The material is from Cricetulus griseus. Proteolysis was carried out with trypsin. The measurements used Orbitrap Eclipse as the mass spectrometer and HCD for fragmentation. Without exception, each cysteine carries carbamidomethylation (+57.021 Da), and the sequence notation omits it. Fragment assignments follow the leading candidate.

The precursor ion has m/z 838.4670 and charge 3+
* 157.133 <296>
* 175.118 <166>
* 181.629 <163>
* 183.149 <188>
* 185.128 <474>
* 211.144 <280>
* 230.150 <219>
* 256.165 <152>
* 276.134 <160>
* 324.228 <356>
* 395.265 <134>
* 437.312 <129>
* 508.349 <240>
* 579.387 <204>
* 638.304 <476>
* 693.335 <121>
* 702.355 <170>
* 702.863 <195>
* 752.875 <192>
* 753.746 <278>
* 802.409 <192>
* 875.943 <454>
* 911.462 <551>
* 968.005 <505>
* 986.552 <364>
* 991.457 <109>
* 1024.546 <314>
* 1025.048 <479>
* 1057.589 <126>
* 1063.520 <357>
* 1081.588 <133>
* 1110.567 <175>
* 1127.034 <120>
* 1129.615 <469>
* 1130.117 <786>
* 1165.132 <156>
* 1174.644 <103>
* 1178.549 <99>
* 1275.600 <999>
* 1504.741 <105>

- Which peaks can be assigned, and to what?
  - y12, 1275.600
- y21²⁺ M+1, 1130.117
- y17²⁺, 911.462
- y18²⁺, 968.005
- y19²⁺ M+1, 1025.048
- y12²⁺, 638.304
- b2, 185.128
- y21²⁺, 1129.615
- y16²⁺, 875.943
- y10, 1063.520
- internal PLL, 324.228
- y19²⁺, 1024.546
- a2, 157.133
- internal PL, 211.144
- internal PLLLA, 508.349
- internal TK, 230.150
- b6, 579.387
- y13²⁺ M+1, 702.863
- y14²⁺, 752.875
- y15²⁺, 802.409
- internal PL-CO, 183.149
- y13²⁺, 702.355
- y1, 175.118
- y22²⁺, 1165.132
- b3, 256.165
- internal LAPL, 395.265
- internal PLLL, 437.312
- y6, 693.335
- y14, 1504.741
- y11, 1178.549

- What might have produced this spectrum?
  {"ALAPLLLAFVTKPN[+0.9840]GALESCSLAR": 0.99}

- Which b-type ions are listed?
  b2, b3 and b6.

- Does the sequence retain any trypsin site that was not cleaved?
  Zero missed sites.

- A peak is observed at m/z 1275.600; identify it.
  m/z: 1275.600 | Ion: y12 | Description: the last 12 residues (PNGALESCSLAR), charge 1+